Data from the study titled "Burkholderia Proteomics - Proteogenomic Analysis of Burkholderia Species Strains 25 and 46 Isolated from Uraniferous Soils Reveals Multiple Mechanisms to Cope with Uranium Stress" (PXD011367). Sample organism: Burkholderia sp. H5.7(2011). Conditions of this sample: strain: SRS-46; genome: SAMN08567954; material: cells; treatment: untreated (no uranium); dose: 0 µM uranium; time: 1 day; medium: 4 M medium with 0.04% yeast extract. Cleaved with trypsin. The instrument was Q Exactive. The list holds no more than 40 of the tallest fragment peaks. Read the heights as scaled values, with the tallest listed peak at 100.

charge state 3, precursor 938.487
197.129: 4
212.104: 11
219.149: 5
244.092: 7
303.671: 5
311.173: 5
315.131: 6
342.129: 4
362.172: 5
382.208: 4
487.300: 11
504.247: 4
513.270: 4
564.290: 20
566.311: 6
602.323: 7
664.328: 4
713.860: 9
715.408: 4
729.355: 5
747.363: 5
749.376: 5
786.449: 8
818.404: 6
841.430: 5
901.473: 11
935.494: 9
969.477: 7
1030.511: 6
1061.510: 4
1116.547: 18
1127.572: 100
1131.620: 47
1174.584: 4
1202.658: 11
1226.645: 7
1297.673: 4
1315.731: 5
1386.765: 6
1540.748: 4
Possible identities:
- FVDAATAAAWGLVNEAVPEDALDAAVAR, probability 90%
Modified residues: none
Chemical formula: C125H193N33O41
Monoisotopic mass: 2812.4032 Da
Share of listed intensity explained: 62%
Bond coverage: 17 of 27
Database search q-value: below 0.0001
Order taken from the database: F1-D3, T6-A8, W10-G11, A24-R28
Fragment annotation:
197.13: internal VP
219.15: a2
244.09: internal NE
315.13: internal NEA
342.13: internal PED
362.17: b3
487.30: y5
504.25: b5
564.29: y11(2+)
602.32: y6
713.86: y14(2+)
715.41: y7
729.36: b8-H2O
747.36: b8
786.45: y8
818.40: b9
901.47: y9
1030.51: y10
1061.51: b11
1127.57: y11
1174.58: b12
1226.65: y12
1297.67: y13
1540.75: y15